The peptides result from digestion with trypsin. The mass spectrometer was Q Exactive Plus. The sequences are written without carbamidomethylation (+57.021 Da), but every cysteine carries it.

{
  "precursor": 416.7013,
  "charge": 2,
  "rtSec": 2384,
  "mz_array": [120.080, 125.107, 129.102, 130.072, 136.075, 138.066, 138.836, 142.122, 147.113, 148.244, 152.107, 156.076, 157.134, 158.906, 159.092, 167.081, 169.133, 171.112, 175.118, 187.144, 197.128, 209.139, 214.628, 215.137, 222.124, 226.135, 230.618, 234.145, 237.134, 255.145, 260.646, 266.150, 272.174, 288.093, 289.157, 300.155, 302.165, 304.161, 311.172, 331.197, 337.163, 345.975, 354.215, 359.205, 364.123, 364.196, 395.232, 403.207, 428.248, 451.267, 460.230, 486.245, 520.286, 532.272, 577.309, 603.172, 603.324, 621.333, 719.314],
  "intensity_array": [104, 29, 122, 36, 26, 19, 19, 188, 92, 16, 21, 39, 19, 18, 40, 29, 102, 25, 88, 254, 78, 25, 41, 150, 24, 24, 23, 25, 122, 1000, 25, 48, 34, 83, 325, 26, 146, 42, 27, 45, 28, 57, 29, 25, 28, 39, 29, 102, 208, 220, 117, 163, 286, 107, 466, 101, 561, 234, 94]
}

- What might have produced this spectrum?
  ITS(+79.97)PVHV
Estimated confidence: 0.98

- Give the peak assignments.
  255.145 y2
354.215 y3
451.267 y4
226.135 y4²⁺
719.314 y6
215.137 b2
237.134 y2-H2O
520.286 y5-H3PO4
260.646 y5-H3PO4²⁺
621.333 y6-H3PO4
311.172 y6-H3PO4²⁺
197.128 b2-H2O
364.123 b3-H2O
187.144 a2

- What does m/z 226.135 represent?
  The signal at m/z 226.135 is annotated y4²⁺: the last 4 residues (PVHV), charge 2+.

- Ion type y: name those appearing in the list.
  y2, y3, y4 and y6.